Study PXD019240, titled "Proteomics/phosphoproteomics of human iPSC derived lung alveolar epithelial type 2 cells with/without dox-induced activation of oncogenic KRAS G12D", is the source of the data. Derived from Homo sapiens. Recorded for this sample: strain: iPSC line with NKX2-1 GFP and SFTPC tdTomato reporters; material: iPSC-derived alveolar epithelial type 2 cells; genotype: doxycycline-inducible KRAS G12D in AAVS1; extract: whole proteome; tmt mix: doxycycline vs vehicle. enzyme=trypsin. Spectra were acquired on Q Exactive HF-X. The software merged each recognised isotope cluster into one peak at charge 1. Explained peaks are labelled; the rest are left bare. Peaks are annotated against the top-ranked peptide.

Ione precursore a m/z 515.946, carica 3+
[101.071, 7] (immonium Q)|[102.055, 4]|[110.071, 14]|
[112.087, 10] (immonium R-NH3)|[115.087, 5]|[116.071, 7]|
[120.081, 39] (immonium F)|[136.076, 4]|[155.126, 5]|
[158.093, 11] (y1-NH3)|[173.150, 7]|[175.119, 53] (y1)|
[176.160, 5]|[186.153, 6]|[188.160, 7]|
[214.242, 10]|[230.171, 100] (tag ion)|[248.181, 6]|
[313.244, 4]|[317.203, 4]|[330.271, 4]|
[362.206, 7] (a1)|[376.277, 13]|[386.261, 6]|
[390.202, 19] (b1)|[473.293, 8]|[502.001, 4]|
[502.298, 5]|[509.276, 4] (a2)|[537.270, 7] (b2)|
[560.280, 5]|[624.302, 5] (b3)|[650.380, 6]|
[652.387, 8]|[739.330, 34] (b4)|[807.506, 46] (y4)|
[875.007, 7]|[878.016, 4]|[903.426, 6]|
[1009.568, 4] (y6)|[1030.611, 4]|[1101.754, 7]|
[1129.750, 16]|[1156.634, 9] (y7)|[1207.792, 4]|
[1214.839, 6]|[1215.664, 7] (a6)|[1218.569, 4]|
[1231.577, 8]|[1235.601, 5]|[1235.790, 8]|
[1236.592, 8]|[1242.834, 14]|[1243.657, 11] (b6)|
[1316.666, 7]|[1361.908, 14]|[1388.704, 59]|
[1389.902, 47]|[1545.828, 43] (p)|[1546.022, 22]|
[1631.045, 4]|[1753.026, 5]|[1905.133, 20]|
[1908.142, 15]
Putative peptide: [TMT6plex]-C[Carbamidomethyl]FSDFK[TMT6plex]QR - 99%
Monoisotopic mass: 1544.8175 Da
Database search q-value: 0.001
Source protein: Glucose 1,6-bisphosphate synthase (PGM2L1, Q6PCE3)
Protein positions: 102-109
Organism: Homo sapiens